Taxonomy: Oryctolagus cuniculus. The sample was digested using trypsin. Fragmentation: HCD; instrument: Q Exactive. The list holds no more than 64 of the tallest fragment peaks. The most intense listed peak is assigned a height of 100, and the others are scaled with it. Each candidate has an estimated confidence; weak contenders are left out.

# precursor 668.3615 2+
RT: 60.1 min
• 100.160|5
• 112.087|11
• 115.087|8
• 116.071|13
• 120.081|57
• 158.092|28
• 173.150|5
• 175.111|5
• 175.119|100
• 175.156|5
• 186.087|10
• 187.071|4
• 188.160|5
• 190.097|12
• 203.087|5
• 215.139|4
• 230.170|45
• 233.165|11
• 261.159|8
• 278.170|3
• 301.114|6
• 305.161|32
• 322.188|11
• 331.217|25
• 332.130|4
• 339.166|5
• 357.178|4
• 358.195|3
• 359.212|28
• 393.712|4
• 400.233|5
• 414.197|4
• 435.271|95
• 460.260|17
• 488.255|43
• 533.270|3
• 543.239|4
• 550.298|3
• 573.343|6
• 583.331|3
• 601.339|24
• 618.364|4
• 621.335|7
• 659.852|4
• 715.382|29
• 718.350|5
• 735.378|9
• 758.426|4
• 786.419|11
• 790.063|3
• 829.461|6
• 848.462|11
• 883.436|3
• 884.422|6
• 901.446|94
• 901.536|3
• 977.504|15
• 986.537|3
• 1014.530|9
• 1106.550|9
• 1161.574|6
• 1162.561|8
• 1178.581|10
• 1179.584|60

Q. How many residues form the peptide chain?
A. 9 amino acid residues.

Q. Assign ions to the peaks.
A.
y1	175.119
y2	322.188
y3	435.271
y4	550.298
y5	621.335
y6	735.378
y7	848.462
y8	977.504
b1	359.212
b2	488.255
b3	601.339
b4	715.382
b5	786.419
b6	901.446
b7	1014.530
y1-NH3	158.092
y2-NH3	305.161
y4-NH3	533.270
y6-NH3	718.350
b3-H2O	583.331
b6-H2O	883.436
b6-NH3	884.422
a1	331.217
a2	460.260
a3	573.343
a5	758.426
a7	986.537
precursor-NH3(2+)	659.852
NA internal	186.087
AD internal	187.071
LF-CO internal	233.165
LF internal	261.159
NAD internal	301.114
ELN-H2O internal	339.166
ELN internal	357.178
LNAD internal	414.197
imm(R-NH3)	112.087
imm(F)	120.081
intact tag	230.170

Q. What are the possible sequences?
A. [TMT6plex]-EELNADLFR
Match confidence: 0.99

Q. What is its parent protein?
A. CXADR-like membrane protein (HSPA8, A0A5F9C6Y7), residues 574 to 582; number of other genes with the same peptide: 3.

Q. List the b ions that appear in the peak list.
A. b1, b2, b3, b4, b5, b6 and b7.

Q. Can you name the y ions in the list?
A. y1, y2, y3, y4, y5, y6, y7 and y8.

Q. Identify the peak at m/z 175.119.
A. The peak at m/z 175.119 belongs to y1, i.e. the last residue (R), charge 1+.